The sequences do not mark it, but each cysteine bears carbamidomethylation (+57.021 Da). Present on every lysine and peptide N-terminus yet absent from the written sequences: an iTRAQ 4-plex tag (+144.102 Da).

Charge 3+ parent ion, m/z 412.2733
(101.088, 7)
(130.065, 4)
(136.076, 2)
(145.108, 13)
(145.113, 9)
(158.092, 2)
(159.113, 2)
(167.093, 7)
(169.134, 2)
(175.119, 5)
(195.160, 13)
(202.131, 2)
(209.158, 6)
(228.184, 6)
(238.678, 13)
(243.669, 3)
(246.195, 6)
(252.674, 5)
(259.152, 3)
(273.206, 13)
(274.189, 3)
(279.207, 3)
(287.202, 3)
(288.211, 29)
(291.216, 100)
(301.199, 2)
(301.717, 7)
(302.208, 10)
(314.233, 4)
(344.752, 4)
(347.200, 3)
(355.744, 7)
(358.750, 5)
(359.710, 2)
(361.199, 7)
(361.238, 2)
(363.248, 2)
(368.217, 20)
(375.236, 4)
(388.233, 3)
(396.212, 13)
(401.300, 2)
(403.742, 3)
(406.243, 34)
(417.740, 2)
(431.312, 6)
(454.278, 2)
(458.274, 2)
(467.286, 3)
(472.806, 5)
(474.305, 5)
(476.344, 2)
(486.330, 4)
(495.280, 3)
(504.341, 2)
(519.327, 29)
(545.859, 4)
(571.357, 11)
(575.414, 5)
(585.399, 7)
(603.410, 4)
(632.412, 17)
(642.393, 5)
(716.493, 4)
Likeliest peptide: KSVLLDK
Posterior probability: 99%
Next best: none in contention
Molecular formula: C48[13C]9H103N12[15N]3O14; Calculated mass: 1233.8022 Da; Mass error: -3.3 ppm; Bonds covered: 6 of 6; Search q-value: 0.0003; Protein's organism: Homo sapiens; Neutral mass: 1233.798 Da
Labelled peaks:
- y1, 291.216
- y2, 406.243
- y3, 519.327
- y4, 632.412
- y1-H2O, 273.206
- b3^2, 302.208
- b3-H2O, 585.399
- b1^2, 209.158
- b4^2, 358.750
- a3, 575.414
- b6^2, 472.806
- b2^2, 252.674
- b2-H2O, 486.330
- b3, 603.410
- b4, 716.493
- y1-NH3, 274.189
- y2-H2O, 388.233
- b2-H2O^2, 243.669
- b2, 504.341
- a2, 476.344

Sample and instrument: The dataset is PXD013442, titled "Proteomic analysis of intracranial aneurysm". Taxon: Homo sapiens. Experimental condition: material: brain vessel tissue; groups in itraq mix: control and three intracranial aneurysm subgroups (pooled). Peptides were produced with trypsin as the protease. The instrument was LTQ Orbitrap, and the fragmentation method was HCD.